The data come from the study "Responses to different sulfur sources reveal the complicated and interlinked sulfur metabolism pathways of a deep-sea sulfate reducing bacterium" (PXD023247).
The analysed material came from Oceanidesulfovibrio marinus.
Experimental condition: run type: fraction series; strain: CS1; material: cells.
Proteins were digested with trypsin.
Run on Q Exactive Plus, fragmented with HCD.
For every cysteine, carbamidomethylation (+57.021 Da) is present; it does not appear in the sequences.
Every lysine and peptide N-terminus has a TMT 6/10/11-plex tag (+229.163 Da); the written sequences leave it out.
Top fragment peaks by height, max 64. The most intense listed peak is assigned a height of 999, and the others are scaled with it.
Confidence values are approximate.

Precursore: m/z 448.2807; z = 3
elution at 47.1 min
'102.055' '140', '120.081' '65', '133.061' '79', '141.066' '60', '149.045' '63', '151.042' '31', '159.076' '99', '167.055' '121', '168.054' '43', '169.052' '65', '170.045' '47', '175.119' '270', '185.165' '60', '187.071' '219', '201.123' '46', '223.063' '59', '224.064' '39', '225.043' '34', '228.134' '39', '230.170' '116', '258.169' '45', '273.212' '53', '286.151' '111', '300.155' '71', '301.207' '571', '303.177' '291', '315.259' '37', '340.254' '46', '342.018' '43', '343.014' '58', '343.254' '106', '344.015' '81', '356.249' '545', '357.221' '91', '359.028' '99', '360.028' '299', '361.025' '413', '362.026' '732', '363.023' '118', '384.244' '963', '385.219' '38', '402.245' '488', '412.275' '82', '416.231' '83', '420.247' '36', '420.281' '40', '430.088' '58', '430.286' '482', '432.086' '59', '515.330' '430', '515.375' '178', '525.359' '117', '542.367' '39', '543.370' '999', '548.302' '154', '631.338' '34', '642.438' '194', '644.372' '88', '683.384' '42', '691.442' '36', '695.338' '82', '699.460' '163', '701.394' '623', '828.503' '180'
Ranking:
1) ISLVGELVQR | firm
Calculated mass: 1341.8183 Da | Error: +1.5 ppm | Explained intensity: 51% | Bond coverage: 9 of 9 | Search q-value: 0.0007 | Protein match: DNA-directed RNA polymerase subunit alpha (rpoA, A0A6P1ZEJ3) | Position in protein: 285-294 | Taxon: Oceanidesulfovibrio marinus | Neutral mass: 1341.820 Da | Peptide ends: one end was not made by the enzyme | Order not shown by the fragments: none
Peak labels: {"102.055": "imm(E)", "159.076": "int GE-CO", "175.119": "y1", "187.071": "int GE", "201.123": "int SL", "228.134": "int VQ", "230.170": "whole tag", "258.169": "y4++", "286.151": "y2-NH3", "300.155": "int GEL", "303.177": "y2", "315.259": "a1", "343.254": "b1", "385.219": "y3-NH3", "402.245": "y3", "412.275": "b2-H2O", "430.286": "b2", "515.330": "y4", "515.375": "a3", "525.359": "b3-H2O", "543.370": "b3", "642.438": "b4", "644.372": "y5", "683.384": "y6-H2O", "699.460": "b5", "701.394": "y6", "828.503": "b6"}